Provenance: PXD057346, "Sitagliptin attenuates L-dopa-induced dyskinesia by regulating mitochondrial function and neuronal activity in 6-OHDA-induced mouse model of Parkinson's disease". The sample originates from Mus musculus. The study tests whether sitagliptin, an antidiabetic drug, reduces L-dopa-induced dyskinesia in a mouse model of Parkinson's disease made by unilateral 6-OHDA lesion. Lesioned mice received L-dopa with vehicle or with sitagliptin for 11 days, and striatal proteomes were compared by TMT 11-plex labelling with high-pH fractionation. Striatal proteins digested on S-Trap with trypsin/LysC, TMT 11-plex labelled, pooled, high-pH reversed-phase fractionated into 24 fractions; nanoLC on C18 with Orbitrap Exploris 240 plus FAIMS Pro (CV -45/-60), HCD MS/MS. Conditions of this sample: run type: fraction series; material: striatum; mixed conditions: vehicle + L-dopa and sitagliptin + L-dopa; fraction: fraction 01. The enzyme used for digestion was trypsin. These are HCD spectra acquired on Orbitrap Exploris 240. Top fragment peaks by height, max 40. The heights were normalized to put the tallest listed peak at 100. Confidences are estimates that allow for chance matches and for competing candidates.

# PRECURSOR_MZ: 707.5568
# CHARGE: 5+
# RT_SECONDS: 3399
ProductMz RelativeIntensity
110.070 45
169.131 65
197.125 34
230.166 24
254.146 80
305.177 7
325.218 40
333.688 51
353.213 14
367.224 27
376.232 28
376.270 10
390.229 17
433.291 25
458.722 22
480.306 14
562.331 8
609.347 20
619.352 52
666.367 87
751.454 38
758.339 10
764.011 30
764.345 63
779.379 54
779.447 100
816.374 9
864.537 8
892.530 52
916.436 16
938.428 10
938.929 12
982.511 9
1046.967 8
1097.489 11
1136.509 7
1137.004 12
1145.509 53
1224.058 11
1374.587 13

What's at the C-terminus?
Lysine (K).

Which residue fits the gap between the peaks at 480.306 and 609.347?
Between the peaks lies a gap of 129.041, matching glutamate (E), for which the residue mass is 129.043.

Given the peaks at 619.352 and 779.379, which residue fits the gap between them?
The residue mass of cysteine (C) with carbamidomethylation is 160.031, which matches the gap of 160.027.

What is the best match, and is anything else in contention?
(tmt)-HLEGLLPVGVPTTDTQRTEDTQHC(cam)GEGK(tmt)
Confidence: very strong, 99%

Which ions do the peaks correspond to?
110.070 = immonium H | 169.131 = internal-PV-CO | 197.125 = internal-PV | 230.166 = tag ion | 254.146 = internal-PVG | 305.177 = b3++ | 333.688 = b4++ | 353.213 = internal-PVGV | 367.224 = b1 | 376.270 = y1 | 390.229 = b5++ | 433.291 = y2 | 458.722 = y6++ | 480.306 = b2 | 562.331 = y3 | 609.347 = b3 | 619.352 = y4 | 666.367 = b4 | 751.454 = a5 | 764.011 = y18+++ | 764.345 = y18+++ M+1 | 779.379 = y5 | 779.447 = b5 | 864.537 = a6 | 892.530 = b6 | 916.436 = y6 | 938.428 = y14++ | 938.929 = y14++ M+1 | 1136.509 = y18-H2O++ | 1137.004 = y18-NH3++ | 1145.509 = y18++

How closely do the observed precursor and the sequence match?
With a calculated m/z of 707.5670, the error comes to -14.4 ppm.

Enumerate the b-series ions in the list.
b1, b2, b3, b4, b5 and b6.